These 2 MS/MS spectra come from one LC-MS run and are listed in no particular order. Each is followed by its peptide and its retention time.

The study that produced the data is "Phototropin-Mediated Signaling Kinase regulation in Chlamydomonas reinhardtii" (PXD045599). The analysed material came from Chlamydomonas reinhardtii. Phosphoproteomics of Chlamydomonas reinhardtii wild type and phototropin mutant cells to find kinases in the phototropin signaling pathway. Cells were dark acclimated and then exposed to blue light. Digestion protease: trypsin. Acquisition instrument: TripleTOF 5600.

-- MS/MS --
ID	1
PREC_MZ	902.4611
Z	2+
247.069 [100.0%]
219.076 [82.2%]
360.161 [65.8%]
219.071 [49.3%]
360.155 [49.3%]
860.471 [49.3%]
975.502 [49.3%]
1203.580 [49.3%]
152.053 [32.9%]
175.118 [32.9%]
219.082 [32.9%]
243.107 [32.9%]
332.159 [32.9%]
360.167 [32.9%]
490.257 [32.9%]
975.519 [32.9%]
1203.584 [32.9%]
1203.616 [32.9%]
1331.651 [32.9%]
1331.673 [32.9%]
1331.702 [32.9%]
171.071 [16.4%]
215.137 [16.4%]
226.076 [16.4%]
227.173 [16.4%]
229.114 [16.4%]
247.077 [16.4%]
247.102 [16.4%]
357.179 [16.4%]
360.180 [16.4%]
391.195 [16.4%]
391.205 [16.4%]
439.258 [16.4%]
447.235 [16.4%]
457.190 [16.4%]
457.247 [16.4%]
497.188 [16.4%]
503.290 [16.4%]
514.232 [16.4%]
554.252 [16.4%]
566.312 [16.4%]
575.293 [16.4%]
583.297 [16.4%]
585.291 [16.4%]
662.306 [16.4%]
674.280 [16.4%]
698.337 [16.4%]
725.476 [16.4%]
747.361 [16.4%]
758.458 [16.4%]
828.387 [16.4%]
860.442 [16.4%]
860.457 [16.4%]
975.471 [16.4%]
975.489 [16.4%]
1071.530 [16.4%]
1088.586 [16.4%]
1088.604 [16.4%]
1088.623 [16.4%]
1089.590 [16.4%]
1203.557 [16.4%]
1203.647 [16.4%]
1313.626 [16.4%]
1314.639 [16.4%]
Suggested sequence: DMLLQDLDLEQVTDR (very strong, 99%)
Explained peaks:
175.12 → y1
391.20 → y3
490.26 → y4
747.36 → y6
860.44 → y7
975.47 → y8
1203.58 → y10
1331.65 → y11
247.08 → b2
360.16 → b3
1314.64 → b11
1071.53 → y9-NH3
1313.63 → y11-H2O
583.30 → b5-H2O
219.08 → a2
332.16 → a3
357.18 → LQD internal
Eluted at 87.2 min

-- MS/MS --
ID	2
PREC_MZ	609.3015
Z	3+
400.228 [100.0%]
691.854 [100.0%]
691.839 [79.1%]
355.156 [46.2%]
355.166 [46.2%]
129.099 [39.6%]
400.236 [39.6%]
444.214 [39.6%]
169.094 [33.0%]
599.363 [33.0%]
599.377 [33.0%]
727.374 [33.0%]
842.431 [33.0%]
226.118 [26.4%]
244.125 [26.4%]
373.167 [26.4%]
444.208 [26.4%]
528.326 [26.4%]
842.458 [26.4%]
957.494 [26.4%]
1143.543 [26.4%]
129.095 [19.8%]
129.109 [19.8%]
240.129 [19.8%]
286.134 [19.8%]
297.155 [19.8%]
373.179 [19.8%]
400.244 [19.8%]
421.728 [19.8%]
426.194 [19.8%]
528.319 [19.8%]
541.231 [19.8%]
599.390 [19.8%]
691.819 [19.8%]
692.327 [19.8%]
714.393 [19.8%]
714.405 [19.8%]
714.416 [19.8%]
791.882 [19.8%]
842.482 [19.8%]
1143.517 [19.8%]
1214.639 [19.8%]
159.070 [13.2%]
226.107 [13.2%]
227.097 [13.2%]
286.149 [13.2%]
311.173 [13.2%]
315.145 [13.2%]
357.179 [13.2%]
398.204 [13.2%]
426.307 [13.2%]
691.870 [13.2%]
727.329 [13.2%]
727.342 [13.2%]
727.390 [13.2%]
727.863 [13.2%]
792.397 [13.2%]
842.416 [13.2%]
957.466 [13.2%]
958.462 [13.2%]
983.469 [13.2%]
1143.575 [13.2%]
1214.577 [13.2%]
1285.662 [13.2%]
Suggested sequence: DKEAPAAGEDGADAKPQR (very strong, 99%)
Explained peaks:
400.23 → y3
528.33 → y4
599.36 → y5
714.39 → y6
842.46 → y8
421.73 → y8^2+
957.47 → y9
1143.54 → y11
1214.58 → y12
691.84 → y14^2+
727.34 → y15^2+
791.88 → y16^2+
244.13 → b2
373.17 → b3
444.21 → b4
286.15 → y2-NH3
226.12 → b2-H2O
355.17 → b3-H2O
426.19 → b4-H2O
297.16 → PAAG internal
311.17 → APAA internal
958.46 → y9 isotope
Eluted at 32.3 min